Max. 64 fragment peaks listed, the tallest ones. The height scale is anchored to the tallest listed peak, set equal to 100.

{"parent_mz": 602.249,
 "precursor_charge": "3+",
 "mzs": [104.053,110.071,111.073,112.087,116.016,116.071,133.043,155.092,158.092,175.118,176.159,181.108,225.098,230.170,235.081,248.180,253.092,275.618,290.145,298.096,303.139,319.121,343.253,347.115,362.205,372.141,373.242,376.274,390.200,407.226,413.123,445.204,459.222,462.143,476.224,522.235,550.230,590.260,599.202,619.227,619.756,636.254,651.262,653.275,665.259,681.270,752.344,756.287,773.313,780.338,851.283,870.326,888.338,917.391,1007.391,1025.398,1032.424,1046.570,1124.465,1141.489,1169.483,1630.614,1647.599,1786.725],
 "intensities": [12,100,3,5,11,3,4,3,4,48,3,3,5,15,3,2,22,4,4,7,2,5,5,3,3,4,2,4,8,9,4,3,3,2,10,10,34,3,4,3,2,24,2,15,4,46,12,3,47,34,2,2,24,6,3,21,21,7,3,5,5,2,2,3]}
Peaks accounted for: 175.118 -> y1 +R, 290.145 -> y2 +D, 476.224 -> y3 +W, 636.254 -> y4 +C(cam), 773.313 -> y5 +H, 888.338 -> y6 +D, 1025.398 -> y7 +H, 1124.465 -> y8 +V, 390.200 -> b1 +(tmt)-C(cam), 550.230 -> b2 +C(cam), 681.270 -> b3 +M, 780.338 -> b4 +V, 917.391 -> b5 +H, 1032.424 -> b6 +D, 1169.483 -> b7 +H, 665.259 -> b8++ +C(cam), 1630.614 -> b10 +WD, 158.092 -> y1-NH3, 619.227 -> y4-NH3, 756.287 -> y5-NH3, 870.326 -> y6-H2O, 1007.391 -> y7-H2O, 362.205 -> a1, 522.235 -> a2, 653.275 -> a3, 752.344 -> a4, 1141.489 -> a7, 225.098 -> int HD-CO, 253.092 -> int HD, 298.096 -> int HC(cam), 319.121 -> int C(cam)W-CO, 347.115 -> int C(cam)W, 413.123 -> int DHC(cam), 462.143 -> int C(cam)WD, 599.202 -> int DHC(cam)W, 104.053 -> M immonium, 110.071 -> H immonium, 112.087 -> R-NH3 immonium, 133.043 -> C(cam) immonium, 230.170 -> intact tag, 111.073 -> H immonium isotope
Top candidate: (tmt)-C(cam)C(cam)MVHDHC(cam)WDR
Reliability: 99%
Runners-up: none
Modifications: a TMT 6/10/11-plex tag on the N-terminus, carbamidomethylation on C1, carbamidomethylation on C2 and carbamidomethylation on C8
Monoisotopic mass: 1803.7265 Da
Matched intensity: 87%
Bond coverage: 10 of 10
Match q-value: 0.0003
Order not fixed by the main ion series: none

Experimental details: Organism of origin: Nematostella vectensis. The sample: material: decellularized mesoglea (extracellular matrix). Proteins were digested with trypsin. Measured on Q Exactive.